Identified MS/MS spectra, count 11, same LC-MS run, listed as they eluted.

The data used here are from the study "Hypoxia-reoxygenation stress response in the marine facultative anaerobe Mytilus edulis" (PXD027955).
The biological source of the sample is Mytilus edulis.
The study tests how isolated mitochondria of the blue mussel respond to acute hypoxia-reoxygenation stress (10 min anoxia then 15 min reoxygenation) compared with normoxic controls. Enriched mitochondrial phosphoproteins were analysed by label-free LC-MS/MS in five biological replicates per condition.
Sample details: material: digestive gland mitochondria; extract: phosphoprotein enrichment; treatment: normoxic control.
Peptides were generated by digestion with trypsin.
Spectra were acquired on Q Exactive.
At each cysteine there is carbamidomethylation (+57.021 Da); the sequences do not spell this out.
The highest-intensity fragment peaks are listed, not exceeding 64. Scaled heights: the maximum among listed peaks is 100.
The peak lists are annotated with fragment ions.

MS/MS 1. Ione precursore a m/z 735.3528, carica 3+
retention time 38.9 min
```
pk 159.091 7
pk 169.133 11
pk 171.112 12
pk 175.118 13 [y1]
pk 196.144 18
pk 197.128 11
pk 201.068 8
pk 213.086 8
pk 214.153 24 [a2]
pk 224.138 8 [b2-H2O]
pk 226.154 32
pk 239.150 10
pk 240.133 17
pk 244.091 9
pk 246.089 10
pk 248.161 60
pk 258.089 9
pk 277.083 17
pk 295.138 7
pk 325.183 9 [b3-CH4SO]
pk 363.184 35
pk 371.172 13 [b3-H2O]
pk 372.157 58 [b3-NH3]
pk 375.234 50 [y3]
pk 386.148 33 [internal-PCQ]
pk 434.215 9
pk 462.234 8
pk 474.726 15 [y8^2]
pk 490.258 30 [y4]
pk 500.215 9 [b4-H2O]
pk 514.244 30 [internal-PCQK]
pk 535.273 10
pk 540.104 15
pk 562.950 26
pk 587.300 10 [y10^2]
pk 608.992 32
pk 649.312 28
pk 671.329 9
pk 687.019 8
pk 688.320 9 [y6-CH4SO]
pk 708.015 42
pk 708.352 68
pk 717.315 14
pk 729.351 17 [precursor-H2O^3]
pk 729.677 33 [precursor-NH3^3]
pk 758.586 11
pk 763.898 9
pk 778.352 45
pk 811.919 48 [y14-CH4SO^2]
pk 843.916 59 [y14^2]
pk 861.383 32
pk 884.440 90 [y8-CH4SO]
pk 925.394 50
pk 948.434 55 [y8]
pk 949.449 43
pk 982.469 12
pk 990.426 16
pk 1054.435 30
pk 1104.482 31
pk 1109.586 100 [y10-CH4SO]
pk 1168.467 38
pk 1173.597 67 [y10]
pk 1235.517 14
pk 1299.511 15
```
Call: QLM(+15.99)EPCQKPKPVM(+15.99)DDLSR
ID confidence: strong
Error: -3.2 ppm | Bond coverage: 6 of 17 | Protein match: Tyrosine-protein kinase (MEDL_6393, A0A8S3Q462)

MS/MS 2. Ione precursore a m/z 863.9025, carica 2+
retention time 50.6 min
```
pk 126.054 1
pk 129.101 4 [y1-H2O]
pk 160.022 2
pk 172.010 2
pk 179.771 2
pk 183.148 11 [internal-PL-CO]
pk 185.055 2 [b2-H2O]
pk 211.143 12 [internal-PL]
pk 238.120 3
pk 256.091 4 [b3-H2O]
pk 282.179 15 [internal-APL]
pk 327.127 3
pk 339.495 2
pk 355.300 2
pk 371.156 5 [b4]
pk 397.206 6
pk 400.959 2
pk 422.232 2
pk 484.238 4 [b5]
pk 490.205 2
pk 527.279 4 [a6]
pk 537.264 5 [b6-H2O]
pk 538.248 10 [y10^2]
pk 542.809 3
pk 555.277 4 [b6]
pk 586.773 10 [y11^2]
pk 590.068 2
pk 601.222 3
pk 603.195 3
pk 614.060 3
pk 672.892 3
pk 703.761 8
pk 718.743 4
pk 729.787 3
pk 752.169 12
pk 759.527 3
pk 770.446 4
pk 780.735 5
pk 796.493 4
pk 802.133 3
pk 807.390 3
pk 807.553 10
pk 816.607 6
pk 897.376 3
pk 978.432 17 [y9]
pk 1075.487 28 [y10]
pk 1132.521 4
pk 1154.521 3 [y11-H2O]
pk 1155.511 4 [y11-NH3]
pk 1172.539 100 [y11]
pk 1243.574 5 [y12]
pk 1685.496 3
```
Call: DSAPLAPPPSTSESNEK
ID confidence: strong
Error: -8.8 ppm | Bond coverage: 5 of 16 | Protein match: NPTN (MEDL_8792, A0A8S3QEV1)

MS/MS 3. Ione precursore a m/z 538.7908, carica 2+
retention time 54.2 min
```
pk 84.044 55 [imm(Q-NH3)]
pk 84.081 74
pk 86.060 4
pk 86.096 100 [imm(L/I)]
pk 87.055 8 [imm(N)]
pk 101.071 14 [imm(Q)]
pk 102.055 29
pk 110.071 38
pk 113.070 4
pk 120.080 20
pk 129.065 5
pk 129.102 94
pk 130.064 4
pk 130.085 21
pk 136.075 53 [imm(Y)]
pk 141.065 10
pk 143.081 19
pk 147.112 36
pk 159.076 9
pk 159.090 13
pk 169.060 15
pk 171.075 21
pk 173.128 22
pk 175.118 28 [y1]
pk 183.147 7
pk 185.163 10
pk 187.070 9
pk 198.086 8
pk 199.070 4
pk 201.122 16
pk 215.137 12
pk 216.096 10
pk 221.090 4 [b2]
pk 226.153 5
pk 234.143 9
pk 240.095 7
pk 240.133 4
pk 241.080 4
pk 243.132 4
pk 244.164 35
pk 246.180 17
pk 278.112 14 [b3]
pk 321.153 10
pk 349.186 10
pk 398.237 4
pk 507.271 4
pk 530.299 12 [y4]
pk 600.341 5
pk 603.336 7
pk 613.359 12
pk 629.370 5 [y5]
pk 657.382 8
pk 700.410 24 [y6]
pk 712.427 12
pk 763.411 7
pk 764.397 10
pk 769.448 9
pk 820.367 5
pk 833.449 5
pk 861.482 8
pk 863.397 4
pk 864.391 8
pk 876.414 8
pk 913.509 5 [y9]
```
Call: YGGVAVLQNR
ID confidence: strong
Error: -9.6 ppm | Bond coverage: 7 of 9 | Protein match: AIFM1 (MEDL_23187, A0A8S3RK85)

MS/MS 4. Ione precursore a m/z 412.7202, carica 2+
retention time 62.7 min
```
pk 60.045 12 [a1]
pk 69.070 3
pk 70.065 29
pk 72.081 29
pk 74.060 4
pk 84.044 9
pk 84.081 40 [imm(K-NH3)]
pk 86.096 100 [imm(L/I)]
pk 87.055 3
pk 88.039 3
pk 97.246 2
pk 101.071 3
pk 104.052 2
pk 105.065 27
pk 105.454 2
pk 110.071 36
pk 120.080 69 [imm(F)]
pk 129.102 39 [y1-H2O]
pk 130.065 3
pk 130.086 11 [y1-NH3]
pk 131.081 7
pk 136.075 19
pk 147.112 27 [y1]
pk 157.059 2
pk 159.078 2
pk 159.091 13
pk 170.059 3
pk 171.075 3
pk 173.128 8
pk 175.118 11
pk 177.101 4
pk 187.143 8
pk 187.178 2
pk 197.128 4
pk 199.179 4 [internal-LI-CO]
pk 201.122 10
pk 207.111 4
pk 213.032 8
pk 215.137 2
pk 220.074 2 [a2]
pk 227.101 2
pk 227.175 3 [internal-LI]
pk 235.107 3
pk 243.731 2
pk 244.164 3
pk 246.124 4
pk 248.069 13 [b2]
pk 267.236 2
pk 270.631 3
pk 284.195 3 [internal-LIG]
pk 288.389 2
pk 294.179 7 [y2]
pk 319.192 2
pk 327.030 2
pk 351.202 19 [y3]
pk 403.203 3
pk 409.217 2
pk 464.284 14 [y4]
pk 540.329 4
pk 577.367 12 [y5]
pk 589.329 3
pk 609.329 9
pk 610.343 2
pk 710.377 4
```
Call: SCLIGFK
ID confidence: very strong
Error: -0.4 ppm | Bond coverage: 5 of 6 | Protein match: Sulfhydryl light chain (MEDL_3113, A0A8S3PY01)

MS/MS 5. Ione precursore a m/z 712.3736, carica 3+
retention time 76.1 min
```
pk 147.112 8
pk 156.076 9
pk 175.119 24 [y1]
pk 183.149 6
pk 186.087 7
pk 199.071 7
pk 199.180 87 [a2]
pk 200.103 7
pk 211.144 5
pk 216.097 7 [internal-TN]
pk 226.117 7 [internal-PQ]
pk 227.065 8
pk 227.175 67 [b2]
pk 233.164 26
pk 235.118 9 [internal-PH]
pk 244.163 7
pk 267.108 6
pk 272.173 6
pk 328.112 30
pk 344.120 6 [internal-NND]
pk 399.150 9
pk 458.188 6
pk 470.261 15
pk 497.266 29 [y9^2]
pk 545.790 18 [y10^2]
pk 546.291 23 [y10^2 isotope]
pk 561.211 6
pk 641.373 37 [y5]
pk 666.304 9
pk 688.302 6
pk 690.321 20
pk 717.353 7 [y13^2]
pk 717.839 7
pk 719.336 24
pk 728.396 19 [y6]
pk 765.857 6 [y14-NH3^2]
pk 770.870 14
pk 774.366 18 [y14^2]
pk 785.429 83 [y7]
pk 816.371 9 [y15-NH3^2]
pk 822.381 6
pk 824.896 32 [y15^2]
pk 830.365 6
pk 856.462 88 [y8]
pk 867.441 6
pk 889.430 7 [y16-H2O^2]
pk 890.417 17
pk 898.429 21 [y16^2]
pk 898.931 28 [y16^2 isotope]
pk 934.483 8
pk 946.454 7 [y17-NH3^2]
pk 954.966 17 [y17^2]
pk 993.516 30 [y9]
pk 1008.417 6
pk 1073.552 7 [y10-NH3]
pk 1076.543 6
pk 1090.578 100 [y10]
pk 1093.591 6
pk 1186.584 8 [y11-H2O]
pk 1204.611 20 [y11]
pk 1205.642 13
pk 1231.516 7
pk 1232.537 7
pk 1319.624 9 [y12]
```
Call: ILLFTNNDNPHAGSPQLQR
ID confidence: very strong
Error: +3.3 ppm | Bond coverage: 14 of 18

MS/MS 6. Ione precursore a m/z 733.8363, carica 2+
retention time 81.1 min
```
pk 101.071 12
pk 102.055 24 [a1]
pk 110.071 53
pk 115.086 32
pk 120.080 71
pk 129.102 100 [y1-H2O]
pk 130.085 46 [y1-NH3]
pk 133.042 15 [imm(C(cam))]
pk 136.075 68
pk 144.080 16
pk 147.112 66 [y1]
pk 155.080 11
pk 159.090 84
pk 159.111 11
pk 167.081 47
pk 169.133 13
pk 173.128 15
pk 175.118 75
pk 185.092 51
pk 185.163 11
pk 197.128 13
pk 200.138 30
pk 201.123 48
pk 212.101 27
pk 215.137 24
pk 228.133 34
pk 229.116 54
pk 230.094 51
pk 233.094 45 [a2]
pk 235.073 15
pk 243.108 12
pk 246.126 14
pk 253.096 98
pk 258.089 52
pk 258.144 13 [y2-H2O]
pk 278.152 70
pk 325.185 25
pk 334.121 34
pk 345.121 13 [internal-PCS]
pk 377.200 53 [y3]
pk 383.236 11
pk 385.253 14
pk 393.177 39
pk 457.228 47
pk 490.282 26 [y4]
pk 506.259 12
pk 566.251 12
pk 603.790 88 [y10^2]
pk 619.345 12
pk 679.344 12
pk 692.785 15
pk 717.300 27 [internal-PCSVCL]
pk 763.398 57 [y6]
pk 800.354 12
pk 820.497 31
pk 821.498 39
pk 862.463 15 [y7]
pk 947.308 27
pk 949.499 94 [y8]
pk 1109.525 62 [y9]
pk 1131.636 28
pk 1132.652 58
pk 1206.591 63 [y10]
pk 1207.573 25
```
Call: EMPCSVCLITEK
ID confidence: very strong
Error: -2.4 ppm | Bond coverage: 8 of 11

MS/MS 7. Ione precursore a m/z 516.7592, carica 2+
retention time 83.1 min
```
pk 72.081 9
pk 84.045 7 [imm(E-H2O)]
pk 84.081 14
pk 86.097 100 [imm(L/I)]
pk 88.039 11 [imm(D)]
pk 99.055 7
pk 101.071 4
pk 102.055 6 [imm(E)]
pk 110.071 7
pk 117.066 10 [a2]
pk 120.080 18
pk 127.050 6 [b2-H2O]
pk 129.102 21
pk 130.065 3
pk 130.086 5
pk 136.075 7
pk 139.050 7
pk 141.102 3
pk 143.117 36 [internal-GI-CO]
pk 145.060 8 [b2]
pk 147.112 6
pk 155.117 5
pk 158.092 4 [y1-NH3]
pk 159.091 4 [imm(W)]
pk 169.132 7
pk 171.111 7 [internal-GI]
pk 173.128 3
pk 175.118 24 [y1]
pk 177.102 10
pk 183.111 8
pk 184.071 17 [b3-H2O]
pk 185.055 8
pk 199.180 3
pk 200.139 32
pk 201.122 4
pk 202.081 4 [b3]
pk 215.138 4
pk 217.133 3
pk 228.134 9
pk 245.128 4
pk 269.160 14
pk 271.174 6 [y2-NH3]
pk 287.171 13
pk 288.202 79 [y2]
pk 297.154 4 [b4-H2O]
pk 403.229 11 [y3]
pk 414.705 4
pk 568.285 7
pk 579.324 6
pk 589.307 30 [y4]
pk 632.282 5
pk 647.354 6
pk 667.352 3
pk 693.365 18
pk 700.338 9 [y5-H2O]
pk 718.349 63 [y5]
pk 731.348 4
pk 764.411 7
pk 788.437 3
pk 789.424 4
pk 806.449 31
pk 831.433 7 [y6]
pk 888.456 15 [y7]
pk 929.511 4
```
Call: GSGIEWDLR
ID confidence: very strong
Error: +0.2 ppm | Bond coverage: 7 of 8

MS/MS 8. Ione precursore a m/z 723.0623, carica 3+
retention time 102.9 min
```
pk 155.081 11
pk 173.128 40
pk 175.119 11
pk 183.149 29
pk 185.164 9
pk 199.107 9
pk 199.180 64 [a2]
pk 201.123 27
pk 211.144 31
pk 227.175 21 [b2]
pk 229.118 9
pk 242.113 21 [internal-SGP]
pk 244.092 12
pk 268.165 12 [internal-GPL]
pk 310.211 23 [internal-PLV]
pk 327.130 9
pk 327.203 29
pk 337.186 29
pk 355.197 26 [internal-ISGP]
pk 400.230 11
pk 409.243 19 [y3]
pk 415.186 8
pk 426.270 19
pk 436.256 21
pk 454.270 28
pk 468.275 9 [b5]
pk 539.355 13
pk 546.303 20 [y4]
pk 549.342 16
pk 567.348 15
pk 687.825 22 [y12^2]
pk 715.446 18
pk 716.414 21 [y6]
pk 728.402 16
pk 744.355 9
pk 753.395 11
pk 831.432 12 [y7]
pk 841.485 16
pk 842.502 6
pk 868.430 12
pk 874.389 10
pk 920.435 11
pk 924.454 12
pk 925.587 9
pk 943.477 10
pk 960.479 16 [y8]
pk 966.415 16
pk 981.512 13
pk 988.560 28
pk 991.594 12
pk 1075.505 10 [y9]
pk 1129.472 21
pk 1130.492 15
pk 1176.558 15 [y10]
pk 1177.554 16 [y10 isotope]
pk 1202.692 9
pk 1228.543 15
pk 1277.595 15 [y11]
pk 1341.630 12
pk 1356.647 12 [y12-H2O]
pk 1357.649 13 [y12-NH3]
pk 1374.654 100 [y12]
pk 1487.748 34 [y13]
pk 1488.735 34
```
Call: IISGPLVLPTTDEDGLHYVK
ID confidence: very strong
Error: +3.6 ppm | Bond coverage: 12 of 19 | Protein match: EXOG (MEDL_36717, A0A8S3SSQ1)

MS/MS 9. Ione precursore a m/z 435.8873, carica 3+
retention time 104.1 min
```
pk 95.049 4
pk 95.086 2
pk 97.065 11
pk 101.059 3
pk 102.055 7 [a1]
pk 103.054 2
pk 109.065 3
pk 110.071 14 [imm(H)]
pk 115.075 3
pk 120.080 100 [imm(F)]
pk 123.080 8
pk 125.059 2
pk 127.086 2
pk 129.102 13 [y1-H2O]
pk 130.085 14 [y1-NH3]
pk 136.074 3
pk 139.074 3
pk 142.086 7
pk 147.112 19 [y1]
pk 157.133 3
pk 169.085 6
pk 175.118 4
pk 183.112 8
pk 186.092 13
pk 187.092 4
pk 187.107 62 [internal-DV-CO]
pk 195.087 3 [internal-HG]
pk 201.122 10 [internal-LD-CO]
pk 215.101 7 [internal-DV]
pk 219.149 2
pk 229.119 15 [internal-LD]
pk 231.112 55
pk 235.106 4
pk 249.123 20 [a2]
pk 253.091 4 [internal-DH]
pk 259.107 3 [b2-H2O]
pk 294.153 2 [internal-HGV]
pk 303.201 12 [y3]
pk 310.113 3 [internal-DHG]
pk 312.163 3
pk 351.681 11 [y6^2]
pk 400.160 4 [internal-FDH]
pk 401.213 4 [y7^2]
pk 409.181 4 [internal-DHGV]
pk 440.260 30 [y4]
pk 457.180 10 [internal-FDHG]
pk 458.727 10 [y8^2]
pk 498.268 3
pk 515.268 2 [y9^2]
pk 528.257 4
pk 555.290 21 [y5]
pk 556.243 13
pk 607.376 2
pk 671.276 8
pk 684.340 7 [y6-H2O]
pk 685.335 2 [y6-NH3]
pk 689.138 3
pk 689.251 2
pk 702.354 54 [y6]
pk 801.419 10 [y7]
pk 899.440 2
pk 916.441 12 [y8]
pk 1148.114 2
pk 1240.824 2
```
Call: EFLDVFDHGVK
ID confidence: very strong
Error: -0.0 ppm | Bond coverage: 8 of 10 | Protein match: Crustacean calcium-binding protein 23,Calcyphosin,Calcyphosin-like protein (MEDL_16816, A0A8S3RAP9)

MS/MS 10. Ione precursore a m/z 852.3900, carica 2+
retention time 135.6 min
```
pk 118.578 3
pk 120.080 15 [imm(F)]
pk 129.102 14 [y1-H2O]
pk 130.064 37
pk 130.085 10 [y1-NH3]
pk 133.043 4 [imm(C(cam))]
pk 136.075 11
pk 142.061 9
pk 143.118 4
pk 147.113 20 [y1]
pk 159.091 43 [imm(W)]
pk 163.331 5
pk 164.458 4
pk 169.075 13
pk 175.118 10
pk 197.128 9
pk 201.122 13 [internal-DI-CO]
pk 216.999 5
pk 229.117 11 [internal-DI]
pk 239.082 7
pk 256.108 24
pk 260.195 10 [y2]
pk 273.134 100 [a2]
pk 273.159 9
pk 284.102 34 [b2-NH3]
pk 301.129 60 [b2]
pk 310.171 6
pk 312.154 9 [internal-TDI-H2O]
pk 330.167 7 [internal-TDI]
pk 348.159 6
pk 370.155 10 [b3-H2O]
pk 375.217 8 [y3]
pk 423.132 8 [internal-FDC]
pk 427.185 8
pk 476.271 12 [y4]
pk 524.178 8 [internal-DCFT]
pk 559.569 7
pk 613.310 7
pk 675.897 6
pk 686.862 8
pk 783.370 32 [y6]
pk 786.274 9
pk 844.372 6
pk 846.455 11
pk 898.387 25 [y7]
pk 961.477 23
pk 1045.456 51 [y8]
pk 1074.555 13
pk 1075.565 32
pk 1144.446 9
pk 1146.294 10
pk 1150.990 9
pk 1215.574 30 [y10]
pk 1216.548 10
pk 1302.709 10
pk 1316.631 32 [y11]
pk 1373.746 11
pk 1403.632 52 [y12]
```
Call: NWSTGIFDCFTDIK
ID confidence: very strong
Error: -0.4 ppm | Bond coverage: 10 of 13 | Protein match: Endonuclease/exonuclease/phosphatase domain-containing protein (MEDL_26019, A0A8S3RTP9)

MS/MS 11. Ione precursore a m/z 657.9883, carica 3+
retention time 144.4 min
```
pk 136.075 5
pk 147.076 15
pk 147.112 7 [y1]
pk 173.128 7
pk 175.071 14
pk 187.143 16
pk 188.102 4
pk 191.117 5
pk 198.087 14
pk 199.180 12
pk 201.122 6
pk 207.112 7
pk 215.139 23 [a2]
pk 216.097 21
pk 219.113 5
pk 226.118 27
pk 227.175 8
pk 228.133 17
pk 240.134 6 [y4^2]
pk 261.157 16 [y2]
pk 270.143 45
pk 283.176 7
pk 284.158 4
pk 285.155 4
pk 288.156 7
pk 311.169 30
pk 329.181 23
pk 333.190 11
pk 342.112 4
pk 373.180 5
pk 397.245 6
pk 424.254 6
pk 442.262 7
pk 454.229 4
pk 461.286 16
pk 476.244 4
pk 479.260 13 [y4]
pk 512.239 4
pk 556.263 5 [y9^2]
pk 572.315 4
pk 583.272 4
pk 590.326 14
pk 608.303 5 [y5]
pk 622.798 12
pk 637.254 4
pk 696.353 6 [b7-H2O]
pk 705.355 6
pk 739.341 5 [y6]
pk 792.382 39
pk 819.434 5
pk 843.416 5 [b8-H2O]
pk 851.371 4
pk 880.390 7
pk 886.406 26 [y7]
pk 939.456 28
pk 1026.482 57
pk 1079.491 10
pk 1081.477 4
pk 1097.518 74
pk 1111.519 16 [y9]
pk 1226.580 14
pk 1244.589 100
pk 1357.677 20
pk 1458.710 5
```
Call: LETGELAFPQFMEAFNK
ID confidence: strong
Error: -0.9 ppm | Bond coverage: 7 of 16 | Protein match: ACAD10 (MEDL_20494, A0A8S3RDD0)
Probable second peptide in the scan: SSLLNTIFASFSDEKWK/3 at m/z 658.34, with b2 175.071, b3 288.156, y2 333.190, y3 461.286, y4 590.326, y5 705.355, y6 792.382, y7 939.456, y8 1026.482, y9 1097.518, y10 1244.589, y11 1357.677